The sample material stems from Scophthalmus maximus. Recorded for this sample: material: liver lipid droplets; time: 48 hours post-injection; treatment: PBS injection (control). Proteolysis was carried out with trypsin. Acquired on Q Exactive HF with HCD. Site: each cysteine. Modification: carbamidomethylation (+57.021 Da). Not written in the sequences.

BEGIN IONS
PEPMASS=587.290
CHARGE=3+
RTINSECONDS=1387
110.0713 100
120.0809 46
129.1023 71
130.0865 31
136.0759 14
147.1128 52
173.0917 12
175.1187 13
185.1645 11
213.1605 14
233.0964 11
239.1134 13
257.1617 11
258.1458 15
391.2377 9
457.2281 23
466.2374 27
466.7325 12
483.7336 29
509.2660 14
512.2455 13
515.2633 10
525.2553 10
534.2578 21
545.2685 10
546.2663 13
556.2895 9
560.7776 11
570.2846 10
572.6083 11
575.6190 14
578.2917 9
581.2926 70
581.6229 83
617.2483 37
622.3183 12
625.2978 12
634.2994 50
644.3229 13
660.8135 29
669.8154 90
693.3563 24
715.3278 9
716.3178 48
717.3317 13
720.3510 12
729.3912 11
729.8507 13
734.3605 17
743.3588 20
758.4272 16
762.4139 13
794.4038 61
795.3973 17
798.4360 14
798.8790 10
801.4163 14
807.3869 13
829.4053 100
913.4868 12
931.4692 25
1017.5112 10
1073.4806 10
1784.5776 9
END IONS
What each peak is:
| m/z | ion |
|---|---|
| 110.0713 | imm. H |
| 120.0809 | imm. F |
| 129.1023 | y1-18 |
| 130.0865 | y1-17 |
| 147.1128 | y1 |
| 173.0917 | int TA |
| 185.1645 | int VL-28 |
| 213.1605 | int VL |
| 239.1134 | int HT |
| 257.1617 | y2-18 |
| 258.1458 | y2-17 |
| 457.2281 | y8-18^2 |
| 466.2374 | y8^2 |
| 483.7336 | b8^2 |
| 525.2553 | b9-18^2 |
| 534.2578 | b9^2 |
| 560.7776 | b10-18^2 |
| 581.2926 | parent-18^3 |
| 581.6229 | parent-17^3 |
| 617.2483 | b5 |
| 622.3183 | y5 |
| 625.2978 | b11-18^2 |
| 634.2994 | b11^2 |
| 660.8135 | b12-18^2 |
| 669.8154 | b12^2 |
| 693.3563 | y6 |
| 716.3178 | b6 |
| 734.3605 | b13-18^2 |
| 743.3588 | b13^2 |
| 794.4038 | y7 |
| 798.8790 | b14-17^2 |
| 807.3869 | b14^2 |
| 829.4053 | b7 |
| 931.4692 | y8 |
Candidates:
- TERDDVLHTAEAFQK - high
Mods: none | Chemical formula: C75H118N22O27 | Source protein: Coiled-coil domain-containing protein 134 (LOC118288317, A0A8D2ZUG2) | Location: 222-236